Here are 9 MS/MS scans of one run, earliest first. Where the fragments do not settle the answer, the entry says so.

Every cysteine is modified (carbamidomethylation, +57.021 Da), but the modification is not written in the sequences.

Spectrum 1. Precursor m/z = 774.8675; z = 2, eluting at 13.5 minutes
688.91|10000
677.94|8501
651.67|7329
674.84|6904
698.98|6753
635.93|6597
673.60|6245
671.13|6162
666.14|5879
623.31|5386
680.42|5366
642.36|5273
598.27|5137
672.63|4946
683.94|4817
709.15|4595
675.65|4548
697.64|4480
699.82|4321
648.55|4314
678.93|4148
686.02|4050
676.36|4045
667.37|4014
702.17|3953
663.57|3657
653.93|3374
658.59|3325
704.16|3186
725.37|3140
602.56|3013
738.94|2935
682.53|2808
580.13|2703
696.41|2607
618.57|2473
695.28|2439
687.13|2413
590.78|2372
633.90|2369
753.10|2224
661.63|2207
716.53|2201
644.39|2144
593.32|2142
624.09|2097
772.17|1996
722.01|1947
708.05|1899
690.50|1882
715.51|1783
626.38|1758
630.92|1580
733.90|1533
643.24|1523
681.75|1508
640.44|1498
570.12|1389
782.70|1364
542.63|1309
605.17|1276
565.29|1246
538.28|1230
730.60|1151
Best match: not identified

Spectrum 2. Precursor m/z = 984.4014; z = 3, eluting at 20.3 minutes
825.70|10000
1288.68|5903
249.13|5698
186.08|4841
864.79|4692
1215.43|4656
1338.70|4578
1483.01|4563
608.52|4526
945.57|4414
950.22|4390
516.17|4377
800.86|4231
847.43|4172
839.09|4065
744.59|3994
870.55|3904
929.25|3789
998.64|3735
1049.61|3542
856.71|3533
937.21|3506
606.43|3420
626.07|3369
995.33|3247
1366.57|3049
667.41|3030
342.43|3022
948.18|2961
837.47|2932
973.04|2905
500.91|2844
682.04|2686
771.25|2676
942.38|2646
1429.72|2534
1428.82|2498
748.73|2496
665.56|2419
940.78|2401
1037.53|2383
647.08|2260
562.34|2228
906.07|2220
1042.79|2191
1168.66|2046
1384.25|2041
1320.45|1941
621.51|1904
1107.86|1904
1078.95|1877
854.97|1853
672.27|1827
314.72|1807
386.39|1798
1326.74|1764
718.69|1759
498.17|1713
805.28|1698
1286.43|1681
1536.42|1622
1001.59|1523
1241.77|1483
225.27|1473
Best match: no peptide assigned

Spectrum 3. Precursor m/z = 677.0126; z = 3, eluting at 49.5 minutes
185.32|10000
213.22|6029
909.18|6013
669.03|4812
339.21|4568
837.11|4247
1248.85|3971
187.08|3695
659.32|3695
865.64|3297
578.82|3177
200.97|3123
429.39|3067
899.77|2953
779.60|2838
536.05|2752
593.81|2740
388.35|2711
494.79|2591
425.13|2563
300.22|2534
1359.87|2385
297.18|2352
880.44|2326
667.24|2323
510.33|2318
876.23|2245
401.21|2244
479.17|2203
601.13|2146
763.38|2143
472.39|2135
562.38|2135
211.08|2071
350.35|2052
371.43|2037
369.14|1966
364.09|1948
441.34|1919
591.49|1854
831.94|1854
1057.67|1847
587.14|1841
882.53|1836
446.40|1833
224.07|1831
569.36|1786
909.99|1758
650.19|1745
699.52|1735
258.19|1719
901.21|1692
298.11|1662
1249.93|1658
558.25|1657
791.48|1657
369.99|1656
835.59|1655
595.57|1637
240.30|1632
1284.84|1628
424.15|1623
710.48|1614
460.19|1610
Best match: not identified

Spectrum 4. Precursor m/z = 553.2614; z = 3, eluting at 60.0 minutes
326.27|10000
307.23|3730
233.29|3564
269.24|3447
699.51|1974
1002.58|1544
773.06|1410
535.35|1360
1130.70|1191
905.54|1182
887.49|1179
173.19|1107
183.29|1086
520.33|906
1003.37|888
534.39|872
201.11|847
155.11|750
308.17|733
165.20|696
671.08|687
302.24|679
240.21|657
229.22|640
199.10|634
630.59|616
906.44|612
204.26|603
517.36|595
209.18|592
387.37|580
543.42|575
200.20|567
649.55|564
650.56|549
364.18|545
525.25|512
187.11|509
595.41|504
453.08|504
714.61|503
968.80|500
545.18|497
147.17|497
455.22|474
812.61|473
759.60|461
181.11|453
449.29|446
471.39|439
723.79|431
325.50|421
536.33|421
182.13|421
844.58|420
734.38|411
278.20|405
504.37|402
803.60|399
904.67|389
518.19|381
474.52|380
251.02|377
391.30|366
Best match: IFGPIKDYECACGK (99%)
Share of listed intensity explained: 23%; Cleavages seen: 10 of 13; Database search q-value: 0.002; Species: Deinococcus radiodurans
Peak identities:
m/z 233.29: a2
m/z 699.51: y12^2
m/z 1002.58: y8
m/z 773.06: y13^2
m/z 1130.70: y9
m/z 887.49: y7
m/z 671.08: y11^2
m/z 204.26: y2
m/z 364.18: y3
m/z 595.41: y5
m/z 147.17: y1

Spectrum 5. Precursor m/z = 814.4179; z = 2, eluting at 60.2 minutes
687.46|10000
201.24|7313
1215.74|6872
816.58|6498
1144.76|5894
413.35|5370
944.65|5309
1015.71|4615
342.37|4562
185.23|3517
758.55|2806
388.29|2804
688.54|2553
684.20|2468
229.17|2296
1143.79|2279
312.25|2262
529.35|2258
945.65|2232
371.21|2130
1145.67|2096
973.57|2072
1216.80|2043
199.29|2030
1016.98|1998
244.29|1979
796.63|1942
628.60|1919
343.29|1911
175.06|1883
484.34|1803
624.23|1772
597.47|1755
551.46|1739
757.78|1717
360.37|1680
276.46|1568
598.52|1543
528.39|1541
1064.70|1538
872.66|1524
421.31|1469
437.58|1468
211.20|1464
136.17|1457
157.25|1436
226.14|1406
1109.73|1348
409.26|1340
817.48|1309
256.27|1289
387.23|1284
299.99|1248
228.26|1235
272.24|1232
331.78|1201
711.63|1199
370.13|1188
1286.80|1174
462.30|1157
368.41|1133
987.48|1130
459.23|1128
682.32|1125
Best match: LADLANDADIIEQAR (75%)
Peak identities:
m/z 1215.74: y11
m/z 1144.76: y10
m/z 413.35: b4
m/z 185.23: b2
m/z 229.17: y2-NH3
m/z 1145.67: y10 isotope
m/z 1216.80: y11 isotope
m/z 175.06: y1
m/z 484.34: b5
m/z 157.25: a2 or y1-H2O
m/z 228.26: y2-H2O
m/z 272.24: a3

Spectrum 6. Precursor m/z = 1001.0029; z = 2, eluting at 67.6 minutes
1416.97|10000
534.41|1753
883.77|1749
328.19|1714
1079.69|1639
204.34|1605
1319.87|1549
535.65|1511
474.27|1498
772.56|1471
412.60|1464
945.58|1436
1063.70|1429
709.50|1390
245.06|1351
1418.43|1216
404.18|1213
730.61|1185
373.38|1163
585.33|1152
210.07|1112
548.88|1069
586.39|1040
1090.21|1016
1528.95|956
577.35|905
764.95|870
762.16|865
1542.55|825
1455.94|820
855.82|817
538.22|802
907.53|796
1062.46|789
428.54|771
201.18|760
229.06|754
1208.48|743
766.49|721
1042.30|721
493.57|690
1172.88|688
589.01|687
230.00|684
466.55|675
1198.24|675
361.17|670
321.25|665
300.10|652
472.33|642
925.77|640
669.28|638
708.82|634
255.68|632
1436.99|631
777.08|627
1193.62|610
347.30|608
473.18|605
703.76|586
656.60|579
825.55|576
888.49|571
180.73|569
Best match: unidentified

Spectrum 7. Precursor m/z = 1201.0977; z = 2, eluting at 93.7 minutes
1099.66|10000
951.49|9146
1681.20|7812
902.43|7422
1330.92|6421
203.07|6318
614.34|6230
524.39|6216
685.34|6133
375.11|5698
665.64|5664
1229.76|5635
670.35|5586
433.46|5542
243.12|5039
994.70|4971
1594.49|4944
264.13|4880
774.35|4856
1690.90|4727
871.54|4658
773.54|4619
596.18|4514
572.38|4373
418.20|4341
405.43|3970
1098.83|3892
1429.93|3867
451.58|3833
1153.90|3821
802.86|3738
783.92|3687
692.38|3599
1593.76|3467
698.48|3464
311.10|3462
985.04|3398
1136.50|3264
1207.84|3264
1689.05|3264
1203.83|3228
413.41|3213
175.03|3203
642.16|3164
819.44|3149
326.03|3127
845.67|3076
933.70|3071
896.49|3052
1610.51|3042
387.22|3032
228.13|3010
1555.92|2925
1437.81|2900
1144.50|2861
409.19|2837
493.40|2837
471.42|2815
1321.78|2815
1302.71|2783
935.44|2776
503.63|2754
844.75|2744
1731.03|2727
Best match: no reliable match

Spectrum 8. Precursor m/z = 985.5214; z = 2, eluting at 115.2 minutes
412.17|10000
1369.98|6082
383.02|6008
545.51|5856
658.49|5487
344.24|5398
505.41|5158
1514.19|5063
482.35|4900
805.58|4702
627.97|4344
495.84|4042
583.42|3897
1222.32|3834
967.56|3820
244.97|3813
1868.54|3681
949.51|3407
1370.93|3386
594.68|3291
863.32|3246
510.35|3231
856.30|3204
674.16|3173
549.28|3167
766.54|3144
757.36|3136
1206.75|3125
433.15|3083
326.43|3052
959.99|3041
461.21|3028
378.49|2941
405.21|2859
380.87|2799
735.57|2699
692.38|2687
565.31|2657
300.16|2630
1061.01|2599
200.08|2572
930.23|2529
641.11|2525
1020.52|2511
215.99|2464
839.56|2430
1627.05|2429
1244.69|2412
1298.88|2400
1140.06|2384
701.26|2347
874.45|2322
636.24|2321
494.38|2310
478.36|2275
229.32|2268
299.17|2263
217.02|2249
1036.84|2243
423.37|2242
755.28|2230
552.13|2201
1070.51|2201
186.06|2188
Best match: EDVLGSPLDDLASLPSTLK (70%)
Peak identities:
m/z 1369.98: y13
m/z 545.51: y5
m/z 658.49: y6
m/z 344.24: b3
m/z 1514.19: y15
m/z 583.42: b6-H2O
m/z 244.97: b2
m/z 1370.93: y13 isotope
m/z 1627.05: y16

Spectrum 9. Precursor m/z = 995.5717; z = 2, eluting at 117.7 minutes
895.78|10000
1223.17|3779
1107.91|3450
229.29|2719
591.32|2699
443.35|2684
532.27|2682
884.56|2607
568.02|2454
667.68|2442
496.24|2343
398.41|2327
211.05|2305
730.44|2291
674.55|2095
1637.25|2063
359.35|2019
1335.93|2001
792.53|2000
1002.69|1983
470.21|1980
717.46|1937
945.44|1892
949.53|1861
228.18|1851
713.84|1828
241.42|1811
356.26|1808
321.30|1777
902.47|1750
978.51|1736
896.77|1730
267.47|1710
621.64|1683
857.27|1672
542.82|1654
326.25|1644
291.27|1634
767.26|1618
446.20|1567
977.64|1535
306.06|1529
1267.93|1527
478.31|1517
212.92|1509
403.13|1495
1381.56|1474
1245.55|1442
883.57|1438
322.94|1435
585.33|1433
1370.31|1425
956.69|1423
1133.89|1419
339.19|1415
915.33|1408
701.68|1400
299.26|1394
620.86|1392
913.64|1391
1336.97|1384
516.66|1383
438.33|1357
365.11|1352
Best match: QLNLDALDLVPLPSAAALR (25%)
Peak identities:
m/z 895.78: y9
m/z 1223.17: y12
m/z 1107.91: y11
m/z 359.35: y3
m/z 1335.93: y13
m/z 356.26: b3
m/z 896.77: y9 isotope
m/z 883.57: b8
m/z 339.19: b3-NH3
m/z 1336.97: y13 isotope

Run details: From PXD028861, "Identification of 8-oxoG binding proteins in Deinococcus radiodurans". Origin (species): Deinococcus radiodurans R1 = ATCC 13939 = DSM 20539. The study searches for proteins in Deinococcus radiodurans that preferentially bind RNA carrying the oxidative lesion 8-oxoG. Whole-cell lysates were pulled down with biotinylated RNA oligonucleotides carrying 8-oxoG or unmodified guanine, and the bound proteins were identified by LC-MS/MS and compared between the two baits. The sample: strain: R1 (ATCC 13939); material: whole-cell lysate; genotype: wild type; treatment: 8-oxoG-modified RNA bait; medium: TGY; time: harvested at OD600 0.8; extract: RNA affinity pull-down eluate. The sample was digested using trypsin. These are HCD spectra. Fragment masses are of low resolution, good to about 0.5 m/z.